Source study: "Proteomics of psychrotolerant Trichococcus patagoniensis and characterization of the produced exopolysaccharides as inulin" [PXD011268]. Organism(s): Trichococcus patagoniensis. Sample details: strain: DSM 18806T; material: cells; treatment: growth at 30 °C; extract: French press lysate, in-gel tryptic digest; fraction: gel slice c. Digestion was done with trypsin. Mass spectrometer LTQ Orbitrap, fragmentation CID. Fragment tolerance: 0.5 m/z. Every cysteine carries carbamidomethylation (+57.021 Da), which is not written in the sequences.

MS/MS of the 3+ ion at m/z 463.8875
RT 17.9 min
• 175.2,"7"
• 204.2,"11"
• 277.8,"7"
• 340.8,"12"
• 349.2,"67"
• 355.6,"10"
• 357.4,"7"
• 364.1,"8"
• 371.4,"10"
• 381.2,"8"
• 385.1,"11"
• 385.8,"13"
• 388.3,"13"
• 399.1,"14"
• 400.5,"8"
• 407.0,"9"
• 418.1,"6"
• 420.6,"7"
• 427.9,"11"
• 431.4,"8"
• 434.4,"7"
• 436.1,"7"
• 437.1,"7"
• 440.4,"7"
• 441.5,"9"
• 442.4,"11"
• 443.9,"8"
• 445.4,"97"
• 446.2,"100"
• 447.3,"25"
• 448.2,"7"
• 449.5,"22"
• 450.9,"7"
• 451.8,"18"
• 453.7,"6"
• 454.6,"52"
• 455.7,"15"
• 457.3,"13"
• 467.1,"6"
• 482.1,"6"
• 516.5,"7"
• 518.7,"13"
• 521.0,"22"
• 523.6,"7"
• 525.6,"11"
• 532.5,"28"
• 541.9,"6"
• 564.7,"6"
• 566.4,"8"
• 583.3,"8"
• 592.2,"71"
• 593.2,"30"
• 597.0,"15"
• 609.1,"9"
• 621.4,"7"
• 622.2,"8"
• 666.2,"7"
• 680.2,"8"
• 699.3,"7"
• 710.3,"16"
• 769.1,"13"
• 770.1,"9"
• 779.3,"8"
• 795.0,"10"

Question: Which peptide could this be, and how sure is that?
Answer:
- THGGIMLSEDSSR - 95%

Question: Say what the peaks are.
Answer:
340.8 → y6++
349.2 → y3
355.6 → b7++
399.1 → b8++
446.2 → y4-H2O
447.3 → y4-H2O M+1
521.0 → b10++
564.7 → b11++
680.2 → y6
710.3 → b7

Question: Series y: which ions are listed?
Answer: y3 and y6.